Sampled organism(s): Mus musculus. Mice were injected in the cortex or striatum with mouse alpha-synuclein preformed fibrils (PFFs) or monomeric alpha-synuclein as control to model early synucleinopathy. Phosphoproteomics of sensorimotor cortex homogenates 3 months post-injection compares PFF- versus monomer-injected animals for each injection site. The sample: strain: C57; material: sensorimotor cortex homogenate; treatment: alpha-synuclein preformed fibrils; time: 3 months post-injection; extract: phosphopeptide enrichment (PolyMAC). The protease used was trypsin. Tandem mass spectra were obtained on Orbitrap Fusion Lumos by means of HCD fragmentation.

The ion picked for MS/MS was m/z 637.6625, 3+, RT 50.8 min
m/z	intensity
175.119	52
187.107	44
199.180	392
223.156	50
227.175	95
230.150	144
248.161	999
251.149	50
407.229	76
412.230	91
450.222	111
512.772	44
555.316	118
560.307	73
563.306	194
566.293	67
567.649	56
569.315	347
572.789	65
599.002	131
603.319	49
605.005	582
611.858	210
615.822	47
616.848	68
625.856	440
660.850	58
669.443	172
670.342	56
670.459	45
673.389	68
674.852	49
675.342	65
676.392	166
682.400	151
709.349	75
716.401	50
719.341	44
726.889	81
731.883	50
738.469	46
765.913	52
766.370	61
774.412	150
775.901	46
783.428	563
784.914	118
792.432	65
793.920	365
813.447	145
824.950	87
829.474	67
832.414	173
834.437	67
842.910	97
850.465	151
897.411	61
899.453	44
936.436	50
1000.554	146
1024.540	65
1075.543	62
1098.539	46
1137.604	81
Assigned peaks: 248.16 y2+ +TK | 450.22 y4+ +SD | 563.31 y5+ +I | 676.39 y6+ +L | 813.45 y7+ +H | 407.23 y7++ | 1075.54 y9+ +FD | 842.91 y14++ | 899.45 y15++ +L | 227.18 b2+ +LL | 669.44 b6+ | 1098.54 b9+ +S(ph)FD | 674.85 b11++ +HL | 832.41 b14++ +ISD | 230.15 y2-H2O+ | 572.79 y10-H3PO4++ | 793.92 y14-H3PO4++ | 850.47 y15-H3PO4++ | 738.47 b7-H3PO4+ | 1000.55 b9-H3PO4+ | 1137.60 b10-H3PO4+ | 569.32 b10-H3PO4++ | 625.86 b11-H3PO4++ | 682.40 b12-H3PO4++ | 783.43 b14-H3PO4++ | 199.18 a2+ | 605.01 parent-H3PO4+++ | 223.16 int. HL-CO | 251.15 int. HL
Likeliest peptide: LLGTRKS(ph)FDHLISDTK - very strong, 98%
Modified residues: phosphorylation on S7
Calculated mass: 1909.9663 Da
Precursor mass error: -0.3 ppm
Matched intensity: 70%
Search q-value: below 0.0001
Source protein: Neurofibromin (Nf1, Q04690)
Species: Mus musculus
Observed mass: 1909.966 Da